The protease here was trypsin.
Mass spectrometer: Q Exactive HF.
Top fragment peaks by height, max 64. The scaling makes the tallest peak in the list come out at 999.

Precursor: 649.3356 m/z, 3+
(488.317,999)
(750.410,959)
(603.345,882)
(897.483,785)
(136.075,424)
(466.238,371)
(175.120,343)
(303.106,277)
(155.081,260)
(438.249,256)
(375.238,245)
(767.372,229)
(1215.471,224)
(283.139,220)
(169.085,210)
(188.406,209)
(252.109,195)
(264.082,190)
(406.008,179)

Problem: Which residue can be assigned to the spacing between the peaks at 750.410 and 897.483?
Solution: A gap of 147.073 fits phenylalanine (F), residue mass 147.068.

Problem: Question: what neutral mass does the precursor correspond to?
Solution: (m/z − 1.00728) × 3 = 1944.985 Da.

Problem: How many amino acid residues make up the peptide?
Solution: Length: 17 residues.

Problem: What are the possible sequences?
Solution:
1) ITHNPFGPGQFFDLSIR	firm

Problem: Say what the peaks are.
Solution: 175.120 y1; 375.238 y3; 488.317 y4; 603.345 y5; 750.410 y6; 897.483 y7; 466.238 b4; 767.372 b7; 155.081 internal GP; 252.109 internal HN; 283.139 internal PGQ